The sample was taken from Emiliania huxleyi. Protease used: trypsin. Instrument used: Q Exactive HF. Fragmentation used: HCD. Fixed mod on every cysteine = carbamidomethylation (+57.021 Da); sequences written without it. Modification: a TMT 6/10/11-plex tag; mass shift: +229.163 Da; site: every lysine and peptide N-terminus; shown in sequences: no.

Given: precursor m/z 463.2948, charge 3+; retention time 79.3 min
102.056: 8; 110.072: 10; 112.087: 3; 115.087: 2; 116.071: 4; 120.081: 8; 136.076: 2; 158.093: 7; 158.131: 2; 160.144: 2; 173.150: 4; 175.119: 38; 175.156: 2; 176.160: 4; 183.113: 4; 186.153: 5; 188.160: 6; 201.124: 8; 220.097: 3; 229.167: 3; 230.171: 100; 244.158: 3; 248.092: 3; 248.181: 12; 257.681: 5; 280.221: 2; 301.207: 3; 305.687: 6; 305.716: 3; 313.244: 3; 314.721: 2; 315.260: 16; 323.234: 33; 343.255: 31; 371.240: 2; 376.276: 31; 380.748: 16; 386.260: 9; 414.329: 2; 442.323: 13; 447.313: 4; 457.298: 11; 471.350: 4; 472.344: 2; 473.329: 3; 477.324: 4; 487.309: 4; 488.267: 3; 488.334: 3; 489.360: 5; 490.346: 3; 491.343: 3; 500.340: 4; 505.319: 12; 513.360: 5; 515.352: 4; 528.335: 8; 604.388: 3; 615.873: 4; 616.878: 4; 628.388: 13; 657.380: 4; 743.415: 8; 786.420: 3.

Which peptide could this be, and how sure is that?
LVADDLKR (99%)

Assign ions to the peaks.
175.12,y1
323.23,y3^2+
380.75,y4^2+
343.26,b1
442.32,b2
513.36,b3
628.39,b4
743.42,b5
158.09,y1-NH3
515.35,y2-NH3
314.72,y3-NH3^2+
315.26,a1
414.33,a2
112.09,imm. R-NH3
230.17,cleaved tag

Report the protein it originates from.
phenylalanine--tRNA ligase (EMIHUDRAFT_453508, R1CUU3), residues 180 to 187; it is shared, with other genes numbering 1.